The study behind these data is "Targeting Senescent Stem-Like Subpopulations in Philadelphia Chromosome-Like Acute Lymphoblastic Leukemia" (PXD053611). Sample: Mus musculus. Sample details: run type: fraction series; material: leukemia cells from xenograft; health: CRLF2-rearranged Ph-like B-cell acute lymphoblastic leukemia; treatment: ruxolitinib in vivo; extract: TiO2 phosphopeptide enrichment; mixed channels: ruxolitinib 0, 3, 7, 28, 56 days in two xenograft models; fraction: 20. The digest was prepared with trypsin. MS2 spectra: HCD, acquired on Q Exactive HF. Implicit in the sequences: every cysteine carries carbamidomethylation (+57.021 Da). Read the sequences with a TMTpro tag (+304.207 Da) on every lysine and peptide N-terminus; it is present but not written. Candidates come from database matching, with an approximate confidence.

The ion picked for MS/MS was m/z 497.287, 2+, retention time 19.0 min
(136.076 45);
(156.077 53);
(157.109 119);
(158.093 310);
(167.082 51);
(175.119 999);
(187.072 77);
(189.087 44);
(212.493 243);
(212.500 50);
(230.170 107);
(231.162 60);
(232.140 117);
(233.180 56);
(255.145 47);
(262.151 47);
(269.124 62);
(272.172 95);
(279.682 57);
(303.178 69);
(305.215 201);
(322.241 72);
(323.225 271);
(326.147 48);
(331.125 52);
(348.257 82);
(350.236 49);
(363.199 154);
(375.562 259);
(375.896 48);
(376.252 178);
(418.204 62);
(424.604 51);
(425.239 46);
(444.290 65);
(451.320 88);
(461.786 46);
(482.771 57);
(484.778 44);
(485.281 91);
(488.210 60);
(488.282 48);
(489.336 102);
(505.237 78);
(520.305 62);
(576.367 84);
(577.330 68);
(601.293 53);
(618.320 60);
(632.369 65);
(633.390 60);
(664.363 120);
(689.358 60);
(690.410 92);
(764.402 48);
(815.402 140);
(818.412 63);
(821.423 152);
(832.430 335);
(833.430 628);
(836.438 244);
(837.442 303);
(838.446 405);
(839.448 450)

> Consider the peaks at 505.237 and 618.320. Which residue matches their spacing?
The gap comes to 113.083. The residue that fits is leucine or isoleucine (L/I), residue mass 113.084.

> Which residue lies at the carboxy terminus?
Arginine (R)

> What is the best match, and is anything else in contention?
- ALSGGER, probability 99%

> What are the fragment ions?
175.119 (y1), 158.093 (y1-NH3), 305.215 (intact tag), 376.252 (b1), 157.109 (y1-H2O), 489.336 (b2), 690.410 (b5), 576.367 (b3), 348.257 (a1), 505.237 (y5), 418.204 (y4), 633.390 (b4), 488.210 (y5-NH3), 618.320 (y6), 601.293 (y6-NH3), 331.125 (internal SGGE), 488.282 (precursor-H2O^2+)

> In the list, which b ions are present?
b1, b2, b3, b4 and b5.

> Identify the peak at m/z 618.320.
The peak at m/z 618.320 comes from y6, that is, the last 6 residues (LSGGER), charge 1+.